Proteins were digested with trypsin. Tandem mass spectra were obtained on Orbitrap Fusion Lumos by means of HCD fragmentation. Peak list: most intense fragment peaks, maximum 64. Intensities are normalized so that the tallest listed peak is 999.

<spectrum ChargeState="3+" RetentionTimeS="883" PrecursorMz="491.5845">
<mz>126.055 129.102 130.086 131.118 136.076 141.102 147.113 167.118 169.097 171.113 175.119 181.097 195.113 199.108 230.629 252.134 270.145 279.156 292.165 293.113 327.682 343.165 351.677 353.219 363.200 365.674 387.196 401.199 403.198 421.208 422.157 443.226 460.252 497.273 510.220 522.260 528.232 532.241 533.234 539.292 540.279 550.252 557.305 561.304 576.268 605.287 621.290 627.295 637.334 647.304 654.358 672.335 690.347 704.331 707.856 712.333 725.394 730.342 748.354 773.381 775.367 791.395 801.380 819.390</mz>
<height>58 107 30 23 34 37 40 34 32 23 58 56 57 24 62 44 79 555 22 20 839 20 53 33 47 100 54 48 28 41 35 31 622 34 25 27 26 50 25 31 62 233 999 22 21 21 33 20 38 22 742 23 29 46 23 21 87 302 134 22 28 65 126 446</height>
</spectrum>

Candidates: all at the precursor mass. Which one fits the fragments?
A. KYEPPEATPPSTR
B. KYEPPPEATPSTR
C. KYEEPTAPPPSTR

KYEEPTAPPPSTR (C).

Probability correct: 99%
Labelled peaks:
imm(Y)	136.076
internal-AP-28	141.102
internal-PP-28	167.118
internal-AP	169.097
internal-PT-28	171.113
y1	175.119
internal-PT-18	181.097
internal-PP	195.113
internal-PT	199.108
y4^2	230.629
internal-PTA-18	252.134
internal-PTA	270.145
y5^2	279.156
b2	292.165
internal-YE	293.113
y6^2	327.682
y3	363.200
b6-18^2	365.674
b3-18	403.198
b3	421.208
internal-YEE	422.157
y4-17	443.226
y4	460.252
a4	522.260
b4-18	532.241
y5-18	539.292
y5-17	540.279
b4	550.252
y5	557.305
internal-PTAPPP	561.304
y6-17	637.334
b5	647.304
y6	654.358
y7	725.394
b6-18	730.342
b6	748.354
a7	791.395
b7-18	801.380
b7	819.390